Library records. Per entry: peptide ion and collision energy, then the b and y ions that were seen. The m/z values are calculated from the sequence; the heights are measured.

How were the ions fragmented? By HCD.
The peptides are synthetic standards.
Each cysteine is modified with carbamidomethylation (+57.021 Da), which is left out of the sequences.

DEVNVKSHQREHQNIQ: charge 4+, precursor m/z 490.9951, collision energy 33
{147.076, 8974} y1
{245.077, 6786} b2
{260.160, 621} y2
{344.145, 589} b3
{397.199, 155} y9 3+
{426.210, 1031} y10 3+
{455.225, 218} b8 2+
{458.188, 256} b4
{502.262, 250} y4
{519.254, 352} b9 2+
{529.926, 3820} b13 3+
{539.945, 441} y13 3+
{567.940, 9999} b14 3+
{572.968, 895} y14 3+
{597.305, 531} b10 2+
{605.635, 576} b15 3+
{702.858, 447} y11 2+
{730.355, 2315} b12 2+
{752.392, 265} y12 2+
{794.385, 900} b13 2+
{851.406, 1855} b14 2+

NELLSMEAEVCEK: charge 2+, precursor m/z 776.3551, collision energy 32
{147.113, 397} y1
{244.093, 9462} b2
{276.155, 401} y2
{357.177, 9999} b3
{436.186, 4382} y3
{470.261, 794} b4
{535.254, 2524} y4
{664.297, 1428} y5
{735.334, 2939} y6
{864.377, 2790} y7
{995.417, 2741} y8
{1082.449, 9477} y9
{1195.533, 4592} y10
{1308.617, 1535} y11

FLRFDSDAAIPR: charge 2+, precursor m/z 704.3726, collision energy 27
{175.119, 1200} y1
{261.160, 494} b2
{272.172, 2685} y2
{385.256, 355} y3
{417.261, 1238} b3
{456.293, 287} y4
{476.730, 180} b8 2+
{512.248, 192} b9 2+
{527.330, 9999} y5
{574.296, 506} y10 2+
{630.838, 253} y11 2+
{642.357, 395} y6
{679.356, 4087} b5
{729.389, 4055} y7
{844.416, 1155} y8
{881.415, 8730} b7
{952.452, 396} b8
{991.484, 2500} y9
{1023.489, 1958} b9
{1136.573, 3657} b10
{1233.626, 348} b11

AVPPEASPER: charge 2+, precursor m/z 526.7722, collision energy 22
{171.113, 128} b2
{175.119, 18} y1
{268.166, 45} b3
{393.193, 75} y7 2+
{441.719, 9999} y8 2+
{491.254, 16} y9 2+
{785.379, 162} y7
{882.432, 331} y8

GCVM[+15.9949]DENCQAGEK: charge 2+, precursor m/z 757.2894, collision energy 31
{147.113, 2196} y1
{218.059, 9857} b2
{317.128, 4428} b3
{333.177, 4804} y3
{404.214, 4262} y4
{532.273, 1153} y5
{599.229, 2352} y10 2+
{692.303, 2578} y6
{806.346, 3369} y7
{935.389, 4958} y8
{1050.416, 9999} y9
{1197.451, 7748} y10
{1296.520, 2590} y11

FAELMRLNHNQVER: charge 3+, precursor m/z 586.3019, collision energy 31
{175.119, 1113} y1
{219.113, 3213} b2
{304.162, 185} y2
{323.169, 52} y5 2+
{348.155, 1065} b3
{374.694, 60} b6 2+
{391.699, 777} y6 2+
{403.230, 459} y3
{448.720, 96} y7 2+
{461.239, 157} b4
{488.258, 55} b8 2+
{505.262, 124} y8 2+
{531.289, 820} y4
{556.787, 400} b9 2+
{583.313, 627} y9 2+
{592.280, 36} b5
{613.809, 442} b10 2+
{645.331, 1494} y5
{648.833, 2583} y10 2+
{677.838, 234} b11 2+
{705.375, 4008} y11 2+
{727.372, 101} b12 2+
{748.381, 139} b6
{769.896, 9999} y12 2+
{782.390, 346} y6
{791.893, 120} b13 2+
{805.415, 6528} y13 2+
{861.465, 116} b7
{975.508, 646} b8
{1009.517, 161} y8
{1112.567, 72} b9

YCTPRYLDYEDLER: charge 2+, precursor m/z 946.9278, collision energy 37
{175.119, 9223} y1
{304.162, 588} y2
{324.101, 2096} b2
{417.246, 9999} y3
{532.273, 2302} y4
{661.315, 498} y5
{678.303, 1961} b5
{734.857, 1047} y11 2+
{824.378, 7406} y6
{939.405, 2915} y7
{1052.490, 5029} y8
{1069.477, 8593} b8
{1215.553, 2912} y9
{1361.583, 737} b10
{1476.610, 5688} b11